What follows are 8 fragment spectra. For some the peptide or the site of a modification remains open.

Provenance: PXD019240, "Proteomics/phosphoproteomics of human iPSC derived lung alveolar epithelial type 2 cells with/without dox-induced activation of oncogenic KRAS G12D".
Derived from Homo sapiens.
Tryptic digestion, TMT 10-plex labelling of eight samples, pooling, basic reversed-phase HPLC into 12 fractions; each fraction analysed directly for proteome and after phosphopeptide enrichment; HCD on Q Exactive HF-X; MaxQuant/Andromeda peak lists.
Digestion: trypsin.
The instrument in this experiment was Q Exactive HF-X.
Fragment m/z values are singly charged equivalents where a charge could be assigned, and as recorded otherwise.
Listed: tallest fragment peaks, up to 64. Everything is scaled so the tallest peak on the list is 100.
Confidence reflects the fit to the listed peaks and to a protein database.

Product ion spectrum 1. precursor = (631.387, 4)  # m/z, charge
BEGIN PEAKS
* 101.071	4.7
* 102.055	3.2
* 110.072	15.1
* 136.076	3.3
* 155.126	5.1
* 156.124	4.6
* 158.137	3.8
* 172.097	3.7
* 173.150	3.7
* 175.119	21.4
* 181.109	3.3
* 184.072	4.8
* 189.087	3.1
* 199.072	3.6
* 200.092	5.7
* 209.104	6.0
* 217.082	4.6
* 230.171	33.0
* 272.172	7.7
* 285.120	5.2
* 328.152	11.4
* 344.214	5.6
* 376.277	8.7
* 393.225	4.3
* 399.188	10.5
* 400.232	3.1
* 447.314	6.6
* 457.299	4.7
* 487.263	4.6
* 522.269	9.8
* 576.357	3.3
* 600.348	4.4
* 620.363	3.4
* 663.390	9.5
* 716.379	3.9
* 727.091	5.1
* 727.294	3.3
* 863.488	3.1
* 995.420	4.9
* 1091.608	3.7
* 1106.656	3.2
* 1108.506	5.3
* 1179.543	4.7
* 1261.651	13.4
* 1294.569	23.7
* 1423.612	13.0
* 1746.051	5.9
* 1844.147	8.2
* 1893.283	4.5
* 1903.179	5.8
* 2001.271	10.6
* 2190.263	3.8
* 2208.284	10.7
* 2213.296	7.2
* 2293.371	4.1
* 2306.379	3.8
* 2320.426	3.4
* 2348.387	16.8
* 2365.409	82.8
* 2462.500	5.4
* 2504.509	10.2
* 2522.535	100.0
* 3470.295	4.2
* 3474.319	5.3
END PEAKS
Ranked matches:
#1 [TMT6plex]-NLYPK[TMT6plex]K[TMT6plex]PK[TMT6plex]DEAFR (90%)
Explained intensity: 34%
Organism: Homo sapiens
Order not fixed by the main ion series: P4-K6, P7-D9, A11-F12
Fragment assignments: immonium E = 102.055 | immonium Y = 136.076 | y1 = 175.119 | whole tag = 230.171 | b1 = 344.214 | y3 = 393.225 | b2 = 457.299 | y4 = 522.269 | b3 = 620.363 | y7 = 1091.608 | y10 = 1903.179 | b9 = 2001.271 | p = 2522.535

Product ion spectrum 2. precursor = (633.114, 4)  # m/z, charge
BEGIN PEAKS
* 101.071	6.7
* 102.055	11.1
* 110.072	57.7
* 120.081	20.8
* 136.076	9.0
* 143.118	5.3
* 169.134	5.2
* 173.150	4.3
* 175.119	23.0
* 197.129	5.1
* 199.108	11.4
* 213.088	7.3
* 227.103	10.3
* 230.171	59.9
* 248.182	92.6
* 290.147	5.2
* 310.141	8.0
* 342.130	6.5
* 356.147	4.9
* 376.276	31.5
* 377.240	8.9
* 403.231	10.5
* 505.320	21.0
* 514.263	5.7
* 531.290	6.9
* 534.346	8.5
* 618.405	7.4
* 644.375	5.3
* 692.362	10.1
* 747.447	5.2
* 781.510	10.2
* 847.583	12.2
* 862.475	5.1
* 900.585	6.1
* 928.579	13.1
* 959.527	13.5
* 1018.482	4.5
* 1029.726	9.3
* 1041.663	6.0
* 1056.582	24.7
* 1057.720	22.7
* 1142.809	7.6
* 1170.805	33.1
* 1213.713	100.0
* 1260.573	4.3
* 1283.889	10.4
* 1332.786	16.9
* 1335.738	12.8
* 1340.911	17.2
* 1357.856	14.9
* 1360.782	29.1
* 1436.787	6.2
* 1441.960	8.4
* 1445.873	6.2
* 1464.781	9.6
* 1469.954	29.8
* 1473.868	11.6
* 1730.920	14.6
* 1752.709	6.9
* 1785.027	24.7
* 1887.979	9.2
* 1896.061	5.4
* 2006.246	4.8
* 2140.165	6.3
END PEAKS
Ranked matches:
#1 [TMT6plex]-GK[TMT6plex]HFIGDFLPPDELEK[TMT6plex] (99%)
Explained intensity: 49%
Organism: Homo sapiens
Order not fixed by the main ion series: G1-H3, G6-D7
Fragment assignments: immonium E = 102.055 | immonium H = 110.072 | immonium F = 120.081 | whole tag = 230.171 | int(PPD) = 310.141 | int(PDE) = 342.130 | y1 = 376.276 | y2 = 505.320 | y3 = 618.405 | y4 = 747.447 | b3 = 781.510 | y5 = 862.475 | a4 = 900.585 | b4 = 928.579 | y6 = 959.527 | b5 = 1041.663 | y7 = 1056.582 | b7 = 1213.713 | a8 = 1332.786 | b8 = 1360.782 | a9 = 1445.873 | b9 = 1473.868 | y13-H2O = 1730.920

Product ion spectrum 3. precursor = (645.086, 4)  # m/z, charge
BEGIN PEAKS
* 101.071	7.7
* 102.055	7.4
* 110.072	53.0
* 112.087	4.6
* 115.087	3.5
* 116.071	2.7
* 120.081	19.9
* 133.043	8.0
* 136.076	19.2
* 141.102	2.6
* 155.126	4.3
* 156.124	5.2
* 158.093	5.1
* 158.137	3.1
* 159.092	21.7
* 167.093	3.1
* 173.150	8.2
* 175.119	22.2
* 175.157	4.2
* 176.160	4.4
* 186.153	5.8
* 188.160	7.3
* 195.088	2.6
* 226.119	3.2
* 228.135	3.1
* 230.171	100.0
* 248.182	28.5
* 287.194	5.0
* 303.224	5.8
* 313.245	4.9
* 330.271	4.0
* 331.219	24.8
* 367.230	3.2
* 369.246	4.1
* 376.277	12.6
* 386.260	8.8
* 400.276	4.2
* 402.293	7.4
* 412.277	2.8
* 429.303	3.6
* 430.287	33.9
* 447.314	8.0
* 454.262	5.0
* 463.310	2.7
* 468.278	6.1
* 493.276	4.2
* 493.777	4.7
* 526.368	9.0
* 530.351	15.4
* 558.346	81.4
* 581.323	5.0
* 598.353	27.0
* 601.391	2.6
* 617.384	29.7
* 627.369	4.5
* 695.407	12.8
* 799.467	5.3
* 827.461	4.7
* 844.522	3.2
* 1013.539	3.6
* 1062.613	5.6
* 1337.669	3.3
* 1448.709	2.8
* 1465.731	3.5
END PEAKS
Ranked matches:
#1 [TMT6plex]-RPDQTWVQC[Carbamidomethyl]DAC[Carbamidomethyl]LK[TMT6plex]WR (90%)
Explained intensity: 31%
Organism: Homo sapiens
Order not fixed by the main ion series: R1-D3, Q4-T5, C9-D10, A11-W15
Fragment assignments: immonium Q = 101.071 | immonium R-NH3 = 112.087 | immonium C(cam) = 133.043 | y1-NH3 = 158.093 | immonium W = 159.092 | y1 = 175.119 | whole tag = 230.171 | b3-NH3 = 581.323 | b3 = 598.353 | a5 = 799.467 | b5 = 827.461 | b6 = 1013.539 | y6 = 1062.613 | y8 = 1337.669 | y9-NH3 = 1448.709 | y9 = 1465.731

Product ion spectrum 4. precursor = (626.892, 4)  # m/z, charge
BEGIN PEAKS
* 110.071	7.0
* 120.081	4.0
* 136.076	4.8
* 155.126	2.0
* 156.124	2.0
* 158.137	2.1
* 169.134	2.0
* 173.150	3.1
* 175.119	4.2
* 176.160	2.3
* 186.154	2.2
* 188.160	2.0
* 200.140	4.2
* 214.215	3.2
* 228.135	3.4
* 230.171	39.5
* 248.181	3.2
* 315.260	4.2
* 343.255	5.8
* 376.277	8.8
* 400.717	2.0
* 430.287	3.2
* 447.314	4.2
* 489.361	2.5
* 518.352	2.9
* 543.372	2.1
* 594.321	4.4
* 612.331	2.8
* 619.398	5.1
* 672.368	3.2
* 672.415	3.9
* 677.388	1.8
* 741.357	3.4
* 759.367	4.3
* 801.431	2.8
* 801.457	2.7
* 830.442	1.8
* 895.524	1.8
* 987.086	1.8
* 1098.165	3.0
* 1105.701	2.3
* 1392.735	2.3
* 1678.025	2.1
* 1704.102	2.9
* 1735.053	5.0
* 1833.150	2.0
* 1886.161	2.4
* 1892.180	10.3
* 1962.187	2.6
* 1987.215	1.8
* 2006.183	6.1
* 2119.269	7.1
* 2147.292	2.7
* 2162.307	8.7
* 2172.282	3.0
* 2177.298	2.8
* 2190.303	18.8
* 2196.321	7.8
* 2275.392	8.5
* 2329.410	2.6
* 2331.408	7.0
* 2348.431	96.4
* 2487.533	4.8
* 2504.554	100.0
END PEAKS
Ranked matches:
#1 [TMT6plex]-ISLEEQLK[TMT6plex]K[TMT6plex]ETAAK[TMT6plex] (90%)
Explained intensity: 43%
Organism: Homo sapiens
Order not fixed by the main ion series: Q6-K8, K9-E10
Fragment assignments: whole tag = 230.171 | a1 = 315.260 | b1 = 343.255 | y1 = 376.277 | b2 = 430.287 | y2 = 447.314 | y3 = 518.352 | b3 = 543.372 | y4 = 619.398 | b4 = 672.415 | b5 = 801.457 | y6 = 1105.701 | y9 = 1704.102 | y10 = 1833.150 | b10 = 1886.161 | y11 = 1962.187 | b11 = 1987.215 | y13 = 2162.307 | p = 2504.554

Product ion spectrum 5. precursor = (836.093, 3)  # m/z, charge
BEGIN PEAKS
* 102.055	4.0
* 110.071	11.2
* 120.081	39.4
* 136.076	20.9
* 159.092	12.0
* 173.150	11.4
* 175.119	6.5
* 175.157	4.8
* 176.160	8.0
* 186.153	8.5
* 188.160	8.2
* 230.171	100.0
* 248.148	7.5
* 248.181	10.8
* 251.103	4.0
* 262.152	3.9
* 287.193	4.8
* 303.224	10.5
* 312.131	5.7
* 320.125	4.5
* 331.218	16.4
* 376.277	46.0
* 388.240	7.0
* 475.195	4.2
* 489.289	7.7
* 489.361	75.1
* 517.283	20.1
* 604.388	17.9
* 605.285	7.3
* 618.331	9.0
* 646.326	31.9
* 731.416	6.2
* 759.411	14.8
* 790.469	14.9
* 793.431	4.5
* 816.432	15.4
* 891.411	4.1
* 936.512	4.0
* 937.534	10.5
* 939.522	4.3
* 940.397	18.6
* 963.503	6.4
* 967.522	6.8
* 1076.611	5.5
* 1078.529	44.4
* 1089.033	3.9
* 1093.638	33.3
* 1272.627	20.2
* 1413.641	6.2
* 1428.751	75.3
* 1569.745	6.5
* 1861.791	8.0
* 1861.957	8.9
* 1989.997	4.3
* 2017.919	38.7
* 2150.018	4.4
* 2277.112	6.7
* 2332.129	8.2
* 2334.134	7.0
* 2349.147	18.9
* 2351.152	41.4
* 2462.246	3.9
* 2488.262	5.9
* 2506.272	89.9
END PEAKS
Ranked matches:
#1 [TMT6plex]-TGEELGFDYGDRFWDIK[TMT6plex] (99%)
Explained intensity: 74%
Organism: Homo sapiens
Order not fixed by the main ion series: Y9-D11
Fragment assignments: immonium E = 102.055 | immonium F = 120.081 | immonium Y = 136.076 | immonium W = 159.092 | whole tag = 230.171 | a1 = 303.224 | int(GFD) = 320.125 | b1 = 331.218 | y1 = 376.277 | b2 = 388.240 | a3 = 489.289 | y2 = 489.361 | b3 = 517.283 | y3 = 604.388 | int(DRFW) = 605.285 | a4 = 618.331 | b4 = 646.326 | a5 = 731.416 | b5 = 759.411 | y4 = 790.469 | b6 = 816.432 | y5 = 937.534 | b7 = 963.503 | y6-NH3 = 1076.611 | b8 = 1078.529 | y6 = 1093.638 | b11 = 1413.641 | y9 = 1428.751 | b12 = 1569.745 | y14 = 1989.997 | b15 = 2017.919 | p = 2506.272

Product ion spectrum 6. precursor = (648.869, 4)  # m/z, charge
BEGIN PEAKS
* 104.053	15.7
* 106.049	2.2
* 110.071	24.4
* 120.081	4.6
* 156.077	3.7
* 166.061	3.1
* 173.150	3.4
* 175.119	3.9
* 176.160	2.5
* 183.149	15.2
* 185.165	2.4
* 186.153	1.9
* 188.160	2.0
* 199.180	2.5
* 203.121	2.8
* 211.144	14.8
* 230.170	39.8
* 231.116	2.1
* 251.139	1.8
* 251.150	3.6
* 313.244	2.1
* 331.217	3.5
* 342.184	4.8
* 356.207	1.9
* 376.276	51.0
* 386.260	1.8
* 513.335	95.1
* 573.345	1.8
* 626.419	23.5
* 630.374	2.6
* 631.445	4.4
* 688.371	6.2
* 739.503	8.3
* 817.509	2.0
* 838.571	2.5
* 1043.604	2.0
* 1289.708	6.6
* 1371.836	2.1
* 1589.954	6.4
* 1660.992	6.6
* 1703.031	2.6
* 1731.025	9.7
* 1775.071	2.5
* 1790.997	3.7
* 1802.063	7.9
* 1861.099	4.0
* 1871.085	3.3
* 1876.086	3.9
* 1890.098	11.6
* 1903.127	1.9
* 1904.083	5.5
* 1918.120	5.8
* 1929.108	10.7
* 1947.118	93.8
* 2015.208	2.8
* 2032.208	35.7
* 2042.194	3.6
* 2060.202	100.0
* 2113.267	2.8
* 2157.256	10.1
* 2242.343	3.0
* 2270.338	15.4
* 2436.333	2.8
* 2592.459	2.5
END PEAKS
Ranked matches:
#1 [TMT6plex]-MNGK[TMT6plex]VWDLFPEADK[TMT6plex]VR (90%)
Explained intensity: 11%
Order not fixed by the main ion series: M1-D7, L8-F9, P10-E11, A12-D13, K14-V15
Fragment assignments: immonium M = 104.053 | immonium F = 120.081 | y1 = 175.119 | whole tag = 230.170 | y3 = 631.445 | y5 = 817.509 | y7 = 1043.604 | b7 = 1289.708 | p = 2592.459

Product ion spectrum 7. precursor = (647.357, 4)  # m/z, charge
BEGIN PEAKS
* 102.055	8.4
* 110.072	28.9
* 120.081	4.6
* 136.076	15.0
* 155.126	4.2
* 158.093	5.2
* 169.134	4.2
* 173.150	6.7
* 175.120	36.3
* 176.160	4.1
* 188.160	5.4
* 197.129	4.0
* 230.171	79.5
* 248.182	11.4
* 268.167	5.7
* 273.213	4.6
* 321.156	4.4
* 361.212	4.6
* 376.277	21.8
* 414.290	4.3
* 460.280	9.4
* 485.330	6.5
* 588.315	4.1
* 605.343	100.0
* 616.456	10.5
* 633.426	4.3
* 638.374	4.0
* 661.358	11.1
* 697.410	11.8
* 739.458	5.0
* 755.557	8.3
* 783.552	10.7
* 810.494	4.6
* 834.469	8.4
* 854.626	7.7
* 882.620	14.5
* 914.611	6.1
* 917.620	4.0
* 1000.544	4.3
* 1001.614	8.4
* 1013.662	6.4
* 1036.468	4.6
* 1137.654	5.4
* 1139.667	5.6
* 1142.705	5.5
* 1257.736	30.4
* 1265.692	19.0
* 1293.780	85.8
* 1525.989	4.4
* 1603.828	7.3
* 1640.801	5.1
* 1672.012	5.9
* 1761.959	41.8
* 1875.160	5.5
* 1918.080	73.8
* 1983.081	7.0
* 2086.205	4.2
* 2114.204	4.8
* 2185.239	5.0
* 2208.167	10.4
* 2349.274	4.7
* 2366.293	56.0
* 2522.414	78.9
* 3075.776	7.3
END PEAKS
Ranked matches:
#1 [TMT6plex]-MK[TMT6plex]LVM[Oxidation]EDGK[TMT6plex]MDPVAYR (55%)
#2 [TMT6plex]-M[Oxidation]K[TMT6plex]LVMEDGK[TMT6plex]MDPVAYR (35%)
Localization is not certain.
Organism: Homo sapiens
Fragment assignments for the leading candidate: immonium E = 102.055 | immonium Y = 136.076 | y1-NH3 = 158.093 | y1 = 175.120 | whole tag = 230.171 | int(PVA) = 268.167 | y2-NH3 = 321.156 | b1 = 361.212 | y5-NH3 = 588.315 | y5 = 605.343 | int(DGK[TMT6plex]M) = 661.358 | b5-CH4SO = 1013.662 | b6-CH4SO = 1142.705 | b7-CH4SO = 1257.736 | y9 = 1265.692 | b9-CH4SO = 1672.012 | b11-CH4SO = 1918.080 | b13-CH4SO = 2114.204 | b14-CH4SO = 2185.239

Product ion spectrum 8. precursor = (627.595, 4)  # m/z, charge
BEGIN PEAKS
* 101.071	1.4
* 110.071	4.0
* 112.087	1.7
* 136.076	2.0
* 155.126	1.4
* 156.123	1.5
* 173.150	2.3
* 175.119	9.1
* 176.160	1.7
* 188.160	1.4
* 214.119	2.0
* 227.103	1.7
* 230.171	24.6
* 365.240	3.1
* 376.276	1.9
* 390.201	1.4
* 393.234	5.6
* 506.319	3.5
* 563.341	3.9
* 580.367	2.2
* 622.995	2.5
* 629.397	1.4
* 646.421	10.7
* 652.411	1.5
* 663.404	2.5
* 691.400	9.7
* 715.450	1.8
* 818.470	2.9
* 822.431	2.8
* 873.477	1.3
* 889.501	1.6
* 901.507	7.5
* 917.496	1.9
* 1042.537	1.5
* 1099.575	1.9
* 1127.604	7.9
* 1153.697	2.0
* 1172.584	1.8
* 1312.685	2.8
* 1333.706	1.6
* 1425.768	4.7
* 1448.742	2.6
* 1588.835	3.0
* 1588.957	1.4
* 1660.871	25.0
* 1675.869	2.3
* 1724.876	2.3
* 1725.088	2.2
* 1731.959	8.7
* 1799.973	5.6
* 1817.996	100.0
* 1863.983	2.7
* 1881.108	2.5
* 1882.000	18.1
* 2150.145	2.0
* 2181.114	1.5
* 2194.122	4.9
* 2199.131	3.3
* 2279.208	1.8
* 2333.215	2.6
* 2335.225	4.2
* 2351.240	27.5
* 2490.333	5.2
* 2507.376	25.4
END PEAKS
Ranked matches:
#1 [TMT6plex]-QGLK[TMT6plex]C[Carbamidomethyl]EGC[Carbamidomethyl]GLNYHK[TMT6plex]R (90%)
Explained intensity: 19%
Order not fixed by the main ion series: G2-E6, G7-G9, L10-N11, Y12-K14
Fragment assignments: immonium Q = 101.071 | immonium H = 110.071 | immonium R-NH3 = 112.087 | immonium Y = 136.076 | y1 = 175.119 | whole tag = 230.171 | y3-NH3 = 652.411 | y9 = 1333.706 | b9 = 1448.742 | b11 = 1675.869 | y14 = 2150.145 | p = 2507.376